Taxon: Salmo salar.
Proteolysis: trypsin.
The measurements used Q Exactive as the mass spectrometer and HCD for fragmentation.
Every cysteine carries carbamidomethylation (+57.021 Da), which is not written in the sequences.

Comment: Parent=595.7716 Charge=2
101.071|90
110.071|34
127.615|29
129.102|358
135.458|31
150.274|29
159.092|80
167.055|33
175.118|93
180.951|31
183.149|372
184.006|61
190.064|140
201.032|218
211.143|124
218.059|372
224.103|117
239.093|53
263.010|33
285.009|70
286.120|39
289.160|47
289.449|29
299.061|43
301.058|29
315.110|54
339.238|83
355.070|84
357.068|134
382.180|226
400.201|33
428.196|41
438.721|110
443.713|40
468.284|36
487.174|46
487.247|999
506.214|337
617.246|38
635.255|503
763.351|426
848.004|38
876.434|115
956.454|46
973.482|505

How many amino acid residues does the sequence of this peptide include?
11 residues in total.

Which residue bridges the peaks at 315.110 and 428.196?
The gap comes to 113.086. The residue that fits is leucine or isoleucine (L/I), residue mass 113.084.

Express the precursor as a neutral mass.
Using (m/z − 1.00728) × 2, the mass is 1189.529 Da.

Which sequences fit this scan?
GCPLKEGCGGR [high, 99%]

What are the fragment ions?
- 175.118: y1
- 183.149: PL-CO internal
- 190.064: a2
- 211.143: PL internal
- 218.059: b2
- 289.160: y3
- 315.110: b3
- 339.238: PLK internal
- 382.180: y7++
- 400.201: a4
- 428.196: b4
- 438.721: y8++
- 468.284: PLKE internal
- 487.247: y9++
- 506.214: y5
- 617.246: y6-H2O
- 635.255: y6
- 763.351: y7
- 876.434: y8
- 956.454: y9-NH3
- 973.482: y9

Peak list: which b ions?
b2, b3 and b4.

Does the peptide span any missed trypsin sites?
Yes, 1: after K5.